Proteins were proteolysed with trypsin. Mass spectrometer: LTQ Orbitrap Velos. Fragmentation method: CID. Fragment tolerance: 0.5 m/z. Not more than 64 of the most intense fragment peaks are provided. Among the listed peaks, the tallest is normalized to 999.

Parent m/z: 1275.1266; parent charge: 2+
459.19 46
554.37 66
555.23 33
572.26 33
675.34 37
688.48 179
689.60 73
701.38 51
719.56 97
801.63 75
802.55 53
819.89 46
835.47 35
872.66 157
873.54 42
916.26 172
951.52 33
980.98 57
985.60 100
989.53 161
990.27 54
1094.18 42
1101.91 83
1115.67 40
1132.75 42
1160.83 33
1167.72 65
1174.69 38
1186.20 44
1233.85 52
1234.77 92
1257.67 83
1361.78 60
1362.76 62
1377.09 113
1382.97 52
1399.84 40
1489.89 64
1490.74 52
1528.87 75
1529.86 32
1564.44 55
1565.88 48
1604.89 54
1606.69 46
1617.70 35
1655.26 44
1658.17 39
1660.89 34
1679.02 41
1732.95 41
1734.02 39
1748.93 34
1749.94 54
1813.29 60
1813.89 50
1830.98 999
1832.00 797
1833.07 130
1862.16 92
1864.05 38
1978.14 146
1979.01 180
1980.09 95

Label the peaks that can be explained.
b5-18 554.37
b5-18 iso1 555.23
y6 688.48
y6 iso1 689.60
b6-18 701.38
b6 719.56
y7 801.63
y8 872.66
y8 iso1 873.54
y16^2 916.26
y9 985.60
y17^2 989.53
y19-18^2 1101.91
y10-17 1115.67
y10 1132.75
a10 1160.83
y11 1233.85
y12 1361.78
y12 iso1 1362.76
b12-18 1399.84
y13 1489.89
y13 iso1 1490.74
y14 1604.89
b14-17 1660.89
b15 1748.93
y16 1830.98
y16 iso1 1832.00
b16 1862.16
y17 1978.14
y17 iso1 1979.01

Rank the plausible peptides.
ESLELFPEDQQTFLALGSAYYK (99%)